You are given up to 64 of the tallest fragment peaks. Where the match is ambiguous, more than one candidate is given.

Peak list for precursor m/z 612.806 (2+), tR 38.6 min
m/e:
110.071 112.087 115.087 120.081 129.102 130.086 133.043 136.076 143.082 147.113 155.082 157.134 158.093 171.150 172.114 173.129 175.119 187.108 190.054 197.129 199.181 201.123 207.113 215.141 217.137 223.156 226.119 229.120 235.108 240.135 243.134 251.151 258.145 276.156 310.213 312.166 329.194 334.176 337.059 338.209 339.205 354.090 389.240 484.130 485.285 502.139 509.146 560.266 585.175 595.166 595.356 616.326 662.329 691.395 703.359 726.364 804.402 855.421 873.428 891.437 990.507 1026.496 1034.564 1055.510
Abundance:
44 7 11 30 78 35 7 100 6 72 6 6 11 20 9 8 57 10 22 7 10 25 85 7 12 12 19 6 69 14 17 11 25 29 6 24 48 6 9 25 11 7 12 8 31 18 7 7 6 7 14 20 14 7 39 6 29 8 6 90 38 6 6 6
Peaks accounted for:
m/z 175.119: y1 +R
m/z 329.194: y3 +PG
m/z 485.285: y5 +GV
m/z 616.326: y6 +M
m/z 703.359: y7 +S
m/z 804.402: y8 +T
m/z 891.437: y9 +S
m/z 990.507: y10 +V
m/z 235.108: b2 +AY
m/z 334.176: b3 +V
m/z 158.093: y1-NH3
m/z 312.166: y3-NH3
m/z 873.428: y9-H2O
m/z 207.113: a2
m/z 155.082: internal PG
m/z 187.108: internal VS
m/z 197.129: internal VP
m/z 112.087: R-NH3 immonium
m/z 136.076: Y immonium
Hits:
- AYVSTSMGVPGR [confident]
Elemental formula: C52H85N15O17S; Matched intensity: 49%; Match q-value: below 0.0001; Precursor neutral mass: 1223.597 Da; Residues the ladder does not order: A1-Y2, G8-V9, P10-G11

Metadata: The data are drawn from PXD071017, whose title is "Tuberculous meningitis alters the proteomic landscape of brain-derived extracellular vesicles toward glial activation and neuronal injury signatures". In terms of species, the sample is from Oryctolagus cuniculus. Sample conditions: material: brain-derived extracellular vesicles. Proteins were proteolysed with trypsin. Note that the instrument was Orbitrap Exploris 240.